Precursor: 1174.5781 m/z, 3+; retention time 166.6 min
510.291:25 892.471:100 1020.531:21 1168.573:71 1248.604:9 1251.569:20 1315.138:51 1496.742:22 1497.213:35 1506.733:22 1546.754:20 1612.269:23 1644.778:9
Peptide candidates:
1) GAAVMVC[Carbamidomethyl]SHLGRPTEGEFSAEN[Deamidated]SLKPVADYLSK - 70%
Measured neutral mass: 3520.712 Da
Peak assignments:
892.471,y8
1168.573,precursor-H2O(3+)
1497.213,y27(2+)
510.291,y4
1612.269,y29(2+)
1251.569,b24(2+)
1546.754,y28(2+)
1248.604,y23(2+)
1644.778,b31(2+)

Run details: Sampled organism(s): Pseudomonas putida KT2440. Sample details: strain: PaW85 (KT2440 isogenic); material: whole cells; genotype: wild type; medium: M9 glucose + casamino acids; time: mid-log phase. The digestion used trypsin. Data were collected on LTQ Orbitrap XL.